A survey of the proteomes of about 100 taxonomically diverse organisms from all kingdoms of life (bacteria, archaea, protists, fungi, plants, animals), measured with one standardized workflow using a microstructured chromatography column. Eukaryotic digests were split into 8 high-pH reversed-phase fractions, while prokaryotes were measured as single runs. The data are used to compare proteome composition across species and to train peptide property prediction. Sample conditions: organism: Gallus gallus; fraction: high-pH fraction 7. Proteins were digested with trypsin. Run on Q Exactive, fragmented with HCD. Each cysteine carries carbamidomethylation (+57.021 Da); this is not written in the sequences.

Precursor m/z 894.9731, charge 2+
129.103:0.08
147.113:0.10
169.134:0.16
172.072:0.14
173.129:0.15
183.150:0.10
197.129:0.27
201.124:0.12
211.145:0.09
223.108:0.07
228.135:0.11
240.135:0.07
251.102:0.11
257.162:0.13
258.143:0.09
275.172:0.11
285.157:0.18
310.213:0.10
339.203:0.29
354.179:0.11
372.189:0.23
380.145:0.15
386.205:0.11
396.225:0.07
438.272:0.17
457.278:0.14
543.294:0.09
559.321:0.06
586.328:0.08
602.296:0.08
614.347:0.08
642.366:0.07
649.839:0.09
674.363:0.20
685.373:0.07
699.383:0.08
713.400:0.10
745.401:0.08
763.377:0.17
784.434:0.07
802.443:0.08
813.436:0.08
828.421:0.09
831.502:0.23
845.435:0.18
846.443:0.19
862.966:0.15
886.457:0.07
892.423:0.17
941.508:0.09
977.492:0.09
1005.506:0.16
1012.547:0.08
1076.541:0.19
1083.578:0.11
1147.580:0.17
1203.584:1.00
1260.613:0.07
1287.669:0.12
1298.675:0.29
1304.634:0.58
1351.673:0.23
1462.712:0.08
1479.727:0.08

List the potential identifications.
VPLQGFAALEGM(+15.99)NGIQK
How sure: 0.99

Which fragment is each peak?
147.113	y1
275.172	y2
559.321	y5
763.377	y7
892.423	y8
1005.506	y9
1076.541	y10
1147.580	y11
1351.673	y13
1479.727	y14
845.435	y16²⁺
197.129	b2
310.213	b3
438.272	b4
642.366	b6
713.400	b7
784.434	b8
1083.578	b11
129.103	y1-H2O
257.162	y2-H2O
258.143	y2-NH3
699.383	y7-CH4SO
828.421	y8-CH4SO
941.508	y9-CH4SO
1012.547	y10-CH4SO
1287.669	y13-CH4SO
1462.712	y14-NH3
813.436	y16-CH4SO²⁺
169.134	a2
862.966	precursor-CH4SO²⁺
886.457	precursor-NH3²⁺
285.157	internal NGI
339.203	internal PLQ
396.225	internal PLQG
543.294	internal PLQGF

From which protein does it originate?
E3 ubiquitin-protein ligase HUWE1 (HUWE1, Q7Z6Z7, Homo sapiens), residues 4306 to 4322; the same sequence is also encoded elsewhere (other genes: 13).

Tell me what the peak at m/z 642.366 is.
Assignment for m/z 642.366: b6, i.e. the first 6 residues (VPLQGF), charge 1+.

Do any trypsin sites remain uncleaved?
No missed cleavages.